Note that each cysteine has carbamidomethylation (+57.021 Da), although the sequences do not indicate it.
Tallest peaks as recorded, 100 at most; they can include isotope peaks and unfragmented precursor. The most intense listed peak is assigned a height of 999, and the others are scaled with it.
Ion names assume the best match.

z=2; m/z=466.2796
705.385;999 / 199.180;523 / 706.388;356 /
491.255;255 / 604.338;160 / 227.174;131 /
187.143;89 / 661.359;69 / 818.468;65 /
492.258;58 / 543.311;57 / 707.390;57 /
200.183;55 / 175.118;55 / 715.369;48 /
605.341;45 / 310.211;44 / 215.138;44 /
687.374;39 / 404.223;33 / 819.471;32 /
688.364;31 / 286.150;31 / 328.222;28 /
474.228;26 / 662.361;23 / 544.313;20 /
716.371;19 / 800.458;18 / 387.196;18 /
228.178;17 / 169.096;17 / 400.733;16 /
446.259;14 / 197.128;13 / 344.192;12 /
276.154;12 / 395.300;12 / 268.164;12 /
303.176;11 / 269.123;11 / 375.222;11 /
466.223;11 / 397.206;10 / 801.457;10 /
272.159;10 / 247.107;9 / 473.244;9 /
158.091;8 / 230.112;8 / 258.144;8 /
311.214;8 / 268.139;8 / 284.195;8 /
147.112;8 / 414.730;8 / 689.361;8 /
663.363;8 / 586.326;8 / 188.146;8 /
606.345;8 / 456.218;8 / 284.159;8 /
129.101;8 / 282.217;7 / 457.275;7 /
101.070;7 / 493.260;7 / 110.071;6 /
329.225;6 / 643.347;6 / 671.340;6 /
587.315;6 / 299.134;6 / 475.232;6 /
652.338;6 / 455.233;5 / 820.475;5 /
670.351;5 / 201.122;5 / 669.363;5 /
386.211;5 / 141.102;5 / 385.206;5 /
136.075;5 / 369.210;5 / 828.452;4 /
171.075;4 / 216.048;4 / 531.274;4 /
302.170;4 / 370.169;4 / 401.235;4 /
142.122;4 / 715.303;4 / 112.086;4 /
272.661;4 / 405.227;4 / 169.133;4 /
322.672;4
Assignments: 175.118: y1, 303.176: y2, 404.223: y3, 491.255: y4, 604.338: y5, 705.385: y6, 818.468: y7, 227.174: b2, 328.222: b3, 158.091: y1-NH3, 286.150: y2-NH3, 386.211: y3-H2O, 387.196: y3-NH3, 473.244: y4-H2O, 474.228: y4-NH3, 586.326: y5-H2O, 587.315: y5-NH3, 687.374: y6-H2O, 688.364: y6-NH3, 344.192: y6-H2O++, 800.458: y7-H2O, 400.733: y7-H2O++, 310.211: b3-H2O, 199.180: a2, 457.275: prec-H2O++, 187.143: IT-CO internal, 197.128: IT-H2O internal, 201.122: LS internal, 215.138: IT internal, 230.112: TQ internal, 284.159: TLS-H2O internal, 302.170: TLS internal, 101.070: imm(Q), 112.086: imm(R-NH3), 188.146: IT-CO internal isotope, 200.183: a2 isotope, 228.178: b2 isotope, 311.214: b3-H2O isotope, 329.225: b3 isotope, 401.235: y7-H2O++ isotope, 405.227: y3 isotope, 475.232: y4-NH3 isotope, 492.258: y4 isotope, 493.260: y4 2nd isotope, 605.341: y5 isotope, 606.345: y5 2nd isotope, 689.361: y6-NH3 isotope, 706.388: y6 isotope, 707.390: y6 2nd isotope, 801.457: y7-H2O isotope, 819.471: y7 isotope, 820.475: y7 2nd isotope
Peptide call: LITLSTQR - 99%
Mods: none; Formula: C40H74N12O13; Calculated mass: 930.5498 Da; Precursor error: -5.6 ppm; Backbone bonds with an ion: 7 of 7; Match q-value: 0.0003; Observed mass: 930.545 Da; Order taken from the database: none

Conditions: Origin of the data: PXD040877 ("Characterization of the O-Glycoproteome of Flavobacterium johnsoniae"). The sample analysed here came from Flavobacterium johnsoniae UW101. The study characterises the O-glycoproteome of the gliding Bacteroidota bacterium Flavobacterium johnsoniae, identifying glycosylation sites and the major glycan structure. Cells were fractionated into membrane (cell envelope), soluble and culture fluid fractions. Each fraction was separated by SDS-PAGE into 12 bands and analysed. Sample conditions: strain: UW101; material: soluble fraction; extract: SDS-PAGE gel bands, trypsin digest. Cleaved with trypsin. MS/MS acquired on Orbitrap Fusion Lumos.